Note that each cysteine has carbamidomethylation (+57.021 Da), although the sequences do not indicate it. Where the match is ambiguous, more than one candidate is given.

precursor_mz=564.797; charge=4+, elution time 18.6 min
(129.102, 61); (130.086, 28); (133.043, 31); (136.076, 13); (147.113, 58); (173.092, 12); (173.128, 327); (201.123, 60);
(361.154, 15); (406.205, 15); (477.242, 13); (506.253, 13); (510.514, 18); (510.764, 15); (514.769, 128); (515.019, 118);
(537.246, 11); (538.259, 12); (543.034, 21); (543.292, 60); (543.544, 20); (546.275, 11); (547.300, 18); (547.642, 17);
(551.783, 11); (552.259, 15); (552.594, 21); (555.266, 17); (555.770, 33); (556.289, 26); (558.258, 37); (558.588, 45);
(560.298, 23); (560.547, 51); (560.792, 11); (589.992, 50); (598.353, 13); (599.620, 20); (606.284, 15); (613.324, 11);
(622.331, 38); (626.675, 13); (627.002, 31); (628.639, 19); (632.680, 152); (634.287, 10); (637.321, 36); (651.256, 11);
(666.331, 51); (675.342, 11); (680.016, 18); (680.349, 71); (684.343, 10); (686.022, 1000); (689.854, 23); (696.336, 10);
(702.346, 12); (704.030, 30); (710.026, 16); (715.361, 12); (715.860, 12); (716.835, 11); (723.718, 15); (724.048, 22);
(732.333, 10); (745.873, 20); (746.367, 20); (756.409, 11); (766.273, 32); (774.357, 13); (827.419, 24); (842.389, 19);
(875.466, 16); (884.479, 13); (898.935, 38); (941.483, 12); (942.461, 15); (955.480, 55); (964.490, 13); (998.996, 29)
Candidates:
  SICQQQKPQRRPCSELLK (0.90)
Mods: only the fixed ones
Molecular formula: C93H162N32O29S2
Monoisotopic mass: 2255.1627 Da
Share of listed intensity explained: 66%
Cleavages seen: 7 of 17
Residues whose order the peaks leave open: Q5-E15
Peaks accounted for:
129.102 → y1-H2O
130.086 → y1-NH3
133.043 → imm C(cam)
147.113 → y1
173.128 → a2
201.123 → b2
361.154 → b3
514.769 → y16 4+
515.019 → y16 4+ isotope
560.298 → precursor-H2O 4+
560.547 → precursor-H2O 4+ isotope
589.992 → y14 3+
628.639 → b15 3+
632.680 → y15 3+
666.331 → b16 3+
686.022 → y16 3+
704.030 → b17 3+
723.718 → y17 3+
724.048 → y17 3+ isotope
884.479 → y14 2+
998.996 → b16 2+

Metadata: Recorded for this sample: run type: standard. Note that fragmentation was by HCD. Source: synthetic peptides.